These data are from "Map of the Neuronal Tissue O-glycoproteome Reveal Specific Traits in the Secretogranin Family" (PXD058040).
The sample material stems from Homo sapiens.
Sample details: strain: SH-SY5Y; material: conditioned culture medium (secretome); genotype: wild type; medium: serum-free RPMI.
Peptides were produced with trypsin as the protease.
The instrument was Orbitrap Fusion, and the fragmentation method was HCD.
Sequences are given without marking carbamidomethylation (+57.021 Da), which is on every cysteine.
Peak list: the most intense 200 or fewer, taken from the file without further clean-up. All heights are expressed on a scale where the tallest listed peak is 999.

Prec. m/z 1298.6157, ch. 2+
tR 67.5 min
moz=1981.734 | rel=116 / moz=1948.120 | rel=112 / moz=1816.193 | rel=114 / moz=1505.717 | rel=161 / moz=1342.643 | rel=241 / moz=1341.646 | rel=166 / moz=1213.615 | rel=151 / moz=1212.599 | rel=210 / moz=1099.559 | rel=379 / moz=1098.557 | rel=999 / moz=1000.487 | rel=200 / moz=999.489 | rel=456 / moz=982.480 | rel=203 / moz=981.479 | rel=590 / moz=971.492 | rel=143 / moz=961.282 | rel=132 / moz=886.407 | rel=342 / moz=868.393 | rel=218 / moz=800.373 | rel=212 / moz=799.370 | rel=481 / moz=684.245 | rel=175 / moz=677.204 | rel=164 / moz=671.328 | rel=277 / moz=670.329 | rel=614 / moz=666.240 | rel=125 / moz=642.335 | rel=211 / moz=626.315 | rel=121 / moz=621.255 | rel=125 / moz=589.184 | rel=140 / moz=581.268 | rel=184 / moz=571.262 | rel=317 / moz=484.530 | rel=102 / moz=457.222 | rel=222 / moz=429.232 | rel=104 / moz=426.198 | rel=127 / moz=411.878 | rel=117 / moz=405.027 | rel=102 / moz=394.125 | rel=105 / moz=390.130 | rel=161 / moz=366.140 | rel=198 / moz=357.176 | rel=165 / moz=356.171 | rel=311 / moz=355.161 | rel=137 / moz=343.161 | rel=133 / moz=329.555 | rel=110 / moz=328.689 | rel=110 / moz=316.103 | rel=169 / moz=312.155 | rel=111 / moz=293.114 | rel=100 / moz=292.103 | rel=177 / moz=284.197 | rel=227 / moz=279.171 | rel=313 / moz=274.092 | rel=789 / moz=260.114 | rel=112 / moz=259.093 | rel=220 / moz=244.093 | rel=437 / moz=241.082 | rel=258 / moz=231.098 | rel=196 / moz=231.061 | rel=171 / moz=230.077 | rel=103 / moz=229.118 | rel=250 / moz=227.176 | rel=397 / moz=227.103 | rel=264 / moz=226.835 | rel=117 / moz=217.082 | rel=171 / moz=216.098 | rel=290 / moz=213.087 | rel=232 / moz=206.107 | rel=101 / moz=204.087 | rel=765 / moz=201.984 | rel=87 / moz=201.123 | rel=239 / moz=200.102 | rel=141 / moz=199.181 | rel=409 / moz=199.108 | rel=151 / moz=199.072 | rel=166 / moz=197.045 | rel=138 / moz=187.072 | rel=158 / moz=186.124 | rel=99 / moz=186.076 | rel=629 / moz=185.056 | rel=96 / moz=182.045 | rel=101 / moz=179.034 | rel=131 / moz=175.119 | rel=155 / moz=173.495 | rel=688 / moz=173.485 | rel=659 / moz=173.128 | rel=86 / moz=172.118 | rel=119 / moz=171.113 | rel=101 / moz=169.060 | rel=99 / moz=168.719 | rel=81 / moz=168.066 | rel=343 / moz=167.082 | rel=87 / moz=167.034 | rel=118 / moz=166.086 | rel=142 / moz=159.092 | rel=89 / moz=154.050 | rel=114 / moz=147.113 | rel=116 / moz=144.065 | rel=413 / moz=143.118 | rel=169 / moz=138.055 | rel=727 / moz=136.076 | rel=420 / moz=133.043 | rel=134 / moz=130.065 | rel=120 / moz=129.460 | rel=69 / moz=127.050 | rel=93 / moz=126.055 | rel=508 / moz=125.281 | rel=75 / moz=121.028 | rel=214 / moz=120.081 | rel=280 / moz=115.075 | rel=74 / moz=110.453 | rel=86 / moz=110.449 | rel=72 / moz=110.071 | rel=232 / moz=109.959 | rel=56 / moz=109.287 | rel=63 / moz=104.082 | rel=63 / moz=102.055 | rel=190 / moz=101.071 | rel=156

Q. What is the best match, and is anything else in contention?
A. FAHTNVESLVNEYDDNGEGIILF (high, 99%)

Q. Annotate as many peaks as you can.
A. 102.055 -> Imm-E | 110.071 -> Imm-H | 120.081 -> Imm-F | 136.076 -> Imm-Y | 166.086 -> y1 | 244.093 -> internal GEG | 279.171 -> y2 | 284.197 -> internal GII | 343.161 -> internal NVE | 356.171 -> b3 | 357.176 -> internal GEGI | 394.125 -> internal YDD | 429.232 -> internal VESL | 457.222 -> b4 | 571.262 -> b5 | 642.335 -> a6 | 670.329 -> b6 | 671.328 -> b6+i | 799.370 -> b7 | 800.373 -> b7+i | 868.393 -> b8-H2O | 886.407 -> b8 | 971.492 -> a9 | 981.479 -> b9-H2O | 982.480 -> b9-H2O+i | 999.489 -> b9 | 1000.487 -> b9+i | 1098.557 -> b10 | 1099.559 -> b10+i | 1212.599 -> b11 | 1341.646 -> b12 | 1342.643 -> b12+i